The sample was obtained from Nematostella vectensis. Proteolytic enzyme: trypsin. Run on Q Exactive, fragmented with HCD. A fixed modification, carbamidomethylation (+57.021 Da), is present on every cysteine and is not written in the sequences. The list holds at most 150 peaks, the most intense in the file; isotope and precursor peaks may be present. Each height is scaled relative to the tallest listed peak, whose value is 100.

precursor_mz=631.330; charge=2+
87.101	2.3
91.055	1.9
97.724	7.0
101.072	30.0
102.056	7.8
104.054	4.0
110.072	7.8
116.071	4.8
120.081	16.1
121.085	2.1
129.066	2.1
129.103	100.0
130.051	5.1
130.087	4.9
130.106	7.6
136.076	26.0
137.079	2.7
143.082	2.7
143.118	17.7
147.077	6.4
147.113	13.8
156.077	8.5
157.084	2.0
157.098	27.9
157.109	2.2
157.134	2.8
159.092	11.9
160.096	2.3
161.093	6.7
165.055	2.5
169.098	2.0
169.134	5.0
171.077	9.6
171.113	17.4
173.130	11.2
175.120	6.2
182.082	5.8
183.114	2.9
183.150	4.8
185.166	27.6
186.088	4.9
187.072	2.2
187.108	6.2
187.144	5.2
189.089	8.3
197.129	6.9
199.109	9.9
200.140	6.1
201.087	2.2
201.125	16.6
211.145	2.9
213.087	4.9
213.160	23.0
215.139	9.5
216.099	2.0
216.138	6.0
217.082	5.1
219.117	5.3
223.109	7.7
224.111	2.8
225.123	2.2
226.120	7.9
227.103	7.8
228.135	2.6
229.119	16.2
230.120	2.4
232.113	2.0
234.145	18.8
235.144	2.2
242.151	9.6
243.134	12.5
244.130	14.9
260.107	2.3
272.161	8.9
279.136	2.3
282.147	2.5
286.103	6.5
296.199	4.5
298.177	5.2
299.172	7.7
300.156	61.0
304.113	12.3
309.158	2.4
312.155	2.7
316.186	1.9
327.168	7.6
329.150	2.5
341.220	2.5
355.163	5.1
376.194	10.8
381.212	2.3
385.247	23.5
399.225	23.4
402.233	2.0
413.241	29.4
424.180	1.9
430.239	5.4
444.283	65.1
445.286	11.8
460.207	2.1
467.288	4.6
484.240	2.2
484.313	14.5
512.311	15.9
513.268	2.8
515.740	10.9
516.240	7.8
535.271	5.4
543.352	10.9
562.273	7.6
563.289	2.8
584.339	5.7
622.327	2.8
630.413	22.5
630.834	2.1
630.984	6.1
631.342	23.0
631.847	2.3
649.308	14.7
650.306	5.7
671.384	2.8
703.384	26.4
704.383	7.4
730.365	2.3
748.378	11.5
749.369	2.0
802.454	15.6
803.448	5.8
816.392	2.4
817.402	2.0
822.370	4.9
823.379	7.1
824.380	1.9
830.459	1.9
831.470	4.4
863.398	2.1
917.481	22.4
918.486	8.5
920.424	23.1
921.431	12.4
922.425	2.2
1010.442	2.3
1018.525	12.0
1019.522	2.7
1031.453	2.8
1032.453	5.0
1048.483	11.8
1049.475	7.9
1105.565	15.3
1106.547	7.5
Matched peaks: 129.10 -> a_2 | 130.09 -> y_1-NH3 | 130.11 -> a_2 M+1 | 147.11 -> y_1 | 157.10 -> b_2 | 216.14 -> a_3 | 226.12 -> b_3-H2O | 234.15 -> y_2 | 244.13 -> b_3 | 286.10 -> STD-H2O internal | 298.18 -> PIS internal | 304.11 -> STD internal | 327.17 -> b_4-H2O | 444.28 -> y_4 | 445.29 -> y_4 M+1 | 460.21 -> b_5 | 543.35 -> y_5 | 622.33 -> p-H2O(2+) | 703.38 -> y_6 | 704.38 -> y_6 M+1 | 802.45 -> y_7 | 917.48 -> y_8 | 918.49 -> y_8 M+1 | 1018.53 -> y_9 | 1019.52 -> y_9 M+1 | 1105.57 -> y_10
Sequence: GVSTDVCVPISK (firm, 99%)
Modified residues: only the fixed ones
Molecular formula: C53H92N14O19S
Intensity explained: 31%
Bonds covered: 9 of 11
Source protein: Probable D-lactate dehydrogenase, mitochondrial (NEMVEDRAFT_v1g173328, A7SQV7)
Location: 371-382
Organism: Nematostella vectensis
Precursor neutral mass: 1260.645 Da
Residues whose order the peaks leave open: G1-V2, P9-I10